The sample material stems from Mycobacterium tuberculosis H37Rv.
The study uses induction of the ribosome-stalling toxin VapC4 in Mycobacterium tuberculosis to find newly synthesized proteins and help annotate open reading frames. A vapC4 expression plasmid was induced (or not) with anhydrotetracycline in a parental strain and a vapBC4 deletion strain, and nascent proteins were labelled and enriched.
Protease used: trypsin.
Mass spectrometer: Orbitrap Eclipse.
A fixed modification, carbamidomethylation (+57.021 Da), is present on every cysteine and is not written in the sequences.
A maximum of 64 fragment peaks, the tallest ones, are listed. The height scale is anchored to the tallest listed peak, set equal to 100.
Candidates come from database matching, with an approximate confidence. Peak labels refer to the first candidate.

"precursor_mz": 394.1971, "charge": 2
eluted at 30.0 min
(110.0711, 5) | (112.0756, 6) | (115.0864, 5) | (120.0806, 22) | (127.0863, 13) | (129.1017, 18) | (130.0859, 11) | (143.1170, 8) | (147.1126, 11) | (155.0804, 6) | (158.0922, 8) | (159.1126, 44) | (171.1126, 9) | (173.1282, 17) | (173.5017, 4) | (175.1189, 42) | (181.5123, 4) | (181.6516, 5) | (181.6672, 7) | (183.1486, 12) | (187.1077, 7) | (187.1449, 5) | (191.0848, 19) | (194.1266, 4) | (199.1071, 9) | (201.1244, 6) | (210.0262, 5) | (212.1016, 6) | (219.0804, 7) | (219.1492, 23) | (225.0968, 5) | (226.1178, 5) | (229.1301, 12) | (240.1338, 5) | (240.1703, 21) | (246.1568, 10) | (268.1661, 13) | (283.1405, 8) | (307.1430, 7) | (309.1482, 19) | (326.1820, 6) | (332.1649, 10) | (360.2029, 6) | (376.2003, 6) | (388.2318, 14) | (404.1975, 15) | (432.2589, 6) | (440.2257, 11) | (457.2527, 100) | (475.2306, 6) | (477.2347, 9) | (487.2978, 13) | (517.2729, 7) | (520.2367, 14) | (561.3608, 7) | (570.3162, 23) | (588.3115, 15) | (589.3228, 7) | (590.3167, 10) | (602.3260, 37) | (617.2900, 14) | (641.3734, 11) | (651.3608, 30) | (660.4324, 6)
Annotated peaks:
a2 143.1170
y1-NH3 158.0922
b2 171.1126
y1 175.1189
y4 2+ 229.1301
y2 246.1568
int NPA 283.1405
y5 2+ 309.1482
y3-NH3 326.1820
y4-NH3 440.2257
y4 457.2527
y5 617.2900
Putative IDs:
* LGCNPAR - 0.85
Modifications: only the fixed ones; Theoretical neutral mass: 786.3807 Da; Share of listed intensity explained: 29%; Cleavages seen: 4 of 6; Taxon: Mycobacterium tuberculosis; Neutral mass: 786.380 Da